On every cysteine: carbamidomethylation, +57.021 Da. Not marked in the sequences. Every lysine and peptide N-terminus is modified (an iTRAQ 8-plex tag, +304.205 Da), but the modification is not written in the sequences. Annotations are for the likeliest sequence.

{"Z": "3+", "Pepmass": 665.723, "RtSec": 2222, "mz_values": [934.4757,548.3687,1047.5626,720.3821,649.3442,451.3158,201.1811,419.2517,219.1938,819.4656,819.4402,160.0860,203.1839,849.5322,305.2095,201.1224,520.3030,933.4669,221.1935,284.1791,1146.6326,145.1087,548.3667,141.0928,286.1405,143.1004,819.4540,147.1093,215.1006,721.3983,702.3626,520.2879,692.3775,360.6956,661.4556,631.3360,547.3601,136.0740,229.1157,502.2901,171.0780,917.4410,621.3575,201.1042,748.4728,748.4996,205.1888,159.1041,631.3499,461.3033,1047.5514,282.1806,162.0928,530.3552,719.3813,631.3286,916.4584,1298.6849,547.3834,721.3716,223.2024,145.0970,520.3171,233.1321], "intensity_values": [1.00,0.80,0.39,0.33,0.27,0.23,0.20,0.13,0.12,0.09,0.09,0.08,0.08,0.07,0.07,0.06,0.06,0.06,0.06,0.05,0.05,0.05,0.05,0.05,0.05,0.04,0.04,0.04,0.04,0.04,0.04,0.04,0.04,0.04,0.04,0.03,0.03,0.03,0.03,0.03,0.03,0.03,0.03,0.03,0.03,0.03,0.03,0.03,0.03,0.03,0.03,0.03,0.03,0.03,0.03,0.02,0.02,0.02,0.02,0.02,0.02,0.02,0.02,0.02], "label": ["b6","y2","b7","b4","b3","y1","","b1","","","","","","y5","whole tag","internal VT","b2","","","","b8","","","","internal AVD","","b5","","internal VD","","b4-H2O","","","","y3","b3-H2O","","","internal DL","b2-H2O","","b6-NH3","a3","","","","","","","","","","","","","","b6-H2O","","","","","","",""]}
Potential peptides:
1. NTEAVDLVTSLPK (almost certain, 99%)
Molecular formula: C74[13C]14H151N21[15N]2O28
Explained intensity: 68%
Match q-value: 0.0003
Protein: Large ribosomal subunit protein bL27m (Mrpl27, Q99N92)
Position in protein: 110-122
Species: Mus musculus
Order not shown by the fragments: T9-S10

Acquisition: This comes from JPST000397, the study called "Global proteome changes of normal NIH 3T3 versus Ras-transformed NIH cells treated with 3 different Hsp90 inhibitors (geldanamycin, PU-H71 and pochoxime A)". Organism(s): Mus musculus. Sample details: material: cultured fibroblast cells; time: 24 h treatment; medium: DMEM with 10% fetal bovine serum; mixed in run: normal NIH-3T3 and Ras-transformed NIH-3T3 cells treated with vehicle (DMSO), geldanamycin, PU-H71 or pochoxime A. The digest was prepared with trypsin. The spectra were recorded on TripleTOF 5600.